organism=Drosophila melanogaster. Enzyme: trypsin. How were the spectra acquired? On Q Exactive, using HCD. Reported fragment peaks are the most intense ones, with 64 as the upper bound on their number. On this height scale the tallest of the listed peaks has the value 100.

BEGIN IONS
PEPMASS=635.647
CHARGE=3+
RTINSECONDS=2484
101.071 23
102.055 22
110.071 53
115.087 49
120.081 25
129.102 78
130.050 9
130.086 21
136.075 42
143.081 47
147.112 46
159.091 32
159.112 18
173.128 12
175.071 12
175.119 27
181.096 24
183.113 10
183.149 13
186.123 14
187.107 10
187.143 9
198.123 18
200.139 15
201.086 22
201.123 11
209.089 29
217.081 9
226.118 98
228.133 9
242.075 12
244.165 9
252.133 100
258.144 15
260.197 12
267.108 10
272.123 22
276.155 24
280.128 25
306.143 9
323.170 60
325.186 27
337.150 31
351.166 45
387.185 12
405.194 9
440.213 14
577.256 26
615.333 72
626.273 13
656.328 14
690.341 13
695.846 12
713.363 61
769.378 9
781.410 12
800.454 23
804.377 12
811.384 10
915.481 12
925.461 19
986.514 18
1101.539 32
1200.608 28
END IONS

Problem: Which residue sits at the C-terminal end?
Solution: Lysine, written K.

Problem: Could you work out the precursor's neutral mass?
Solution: It is 1903.919 Da, since (m/z − 1.00728) × 3 gives that value.

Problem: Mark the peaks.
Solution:
147.112,y1
276.155,y2
405.194,y3
615.333,y5
800.454,y7
915.481,y8
986.514,y9
1101.539,y10
1200.608,y11
713.363,y13^2+
209.089,b2
280.128,b3
351.166,b4
577.256,b6
129.102,y1-H2O
130.086,y1-NH3
258.144,y2-H2O
387.185,y3-H2O
656.328,y12-NH3^2+
769.378,y14-NH3^2+
181.096,a2
252.133,a3
323.170,a4
115.087,int AA-CO
143.081,int AA
186.123,int GK
198.123,int PQ-CO
200.139,int QV-CO
201.086,int AE
226.118,int PQ
228.133,int QV
272.123,int AAE
325.186,int PQV
440.213,int PQVD
626.273,int PQVDAD
101.071,immonium Q
102.055,immonium E

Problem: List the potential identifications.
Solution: (pyro)-QPAAEPQVDADGKPIEEK, probability 99%

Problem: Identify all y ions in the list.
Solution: y1, y2, y3, y5, y7, y8, y9, y10, y11 and y13.

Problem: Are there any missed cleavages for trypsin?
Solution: Missed cleavages: none.